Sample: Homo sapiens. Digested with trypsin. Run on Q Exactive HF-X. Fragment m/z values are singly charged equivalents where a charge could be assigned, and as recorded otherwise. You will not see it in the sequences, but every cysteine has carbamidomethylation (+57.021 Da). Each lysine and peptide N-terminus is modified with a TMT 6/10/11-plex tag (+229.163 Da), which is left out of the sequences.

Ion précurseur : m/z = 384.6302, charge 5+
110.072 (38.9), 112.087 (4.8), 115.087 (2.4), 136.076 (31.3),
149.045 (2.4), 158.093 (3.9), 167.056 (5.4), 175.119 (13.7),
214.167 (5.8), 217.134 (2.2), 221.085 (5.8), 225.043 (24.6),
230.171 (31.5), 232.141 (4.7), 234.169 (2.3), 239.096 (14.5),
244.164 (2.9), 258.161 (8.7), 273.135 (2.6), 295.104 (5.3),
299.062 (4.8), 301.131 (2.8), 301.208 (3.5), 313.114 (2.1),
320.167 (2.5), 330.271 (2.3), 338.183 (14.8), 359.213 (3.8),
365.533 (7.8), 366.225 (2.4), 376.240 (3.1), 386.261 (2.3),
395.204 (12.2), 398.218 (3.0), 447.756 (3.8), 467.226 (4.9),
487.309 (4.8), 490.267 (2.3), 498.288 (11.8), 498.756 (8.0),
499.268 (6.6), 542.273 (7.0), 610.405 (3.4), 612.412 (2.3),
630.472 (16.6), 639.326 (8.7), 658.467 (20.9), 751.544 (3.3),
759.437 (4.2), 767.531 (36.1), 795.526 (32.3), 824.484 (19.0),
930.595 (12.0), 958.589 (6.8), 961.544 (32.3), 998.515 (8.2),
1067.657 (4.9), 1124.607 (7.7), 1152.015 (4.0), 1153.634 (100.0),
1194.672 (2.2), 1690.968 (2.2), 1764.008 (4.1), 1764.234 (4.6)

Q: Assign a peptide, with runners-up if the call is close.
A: AKHYHKEYR
ID confidence: 99%

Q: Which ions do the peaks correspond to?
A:
110.072	immonium H
112.087	immonium R-NH3
136.076	immonium Y
158.093	y(1)-NH3
175.119	y(1)
230.171	cleaved tag
273.135	internal HY-CO
301.131	internal HY
301.208	b(1)
338.183	y(2)
467.226	y(3)
487.309	internal KE
630.472	a(2)
658.467	b(2)
767.531	a(3)
795.526	b(3)
824.484	y(4)
930.595	a(4)
958.589	b(4)
961.544	y(5)
1124.607	y(6)

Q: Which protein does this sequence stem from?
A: Large ribosomal subunit protein uL30 (RPL7, P18124), residues 54 to 62.

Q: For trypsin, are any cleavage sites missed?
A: Missed sites: 2, after K2 and K6.

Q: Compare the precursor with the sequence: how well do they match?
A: The expected m/z is 384.6302, making the error 0.0 ppm.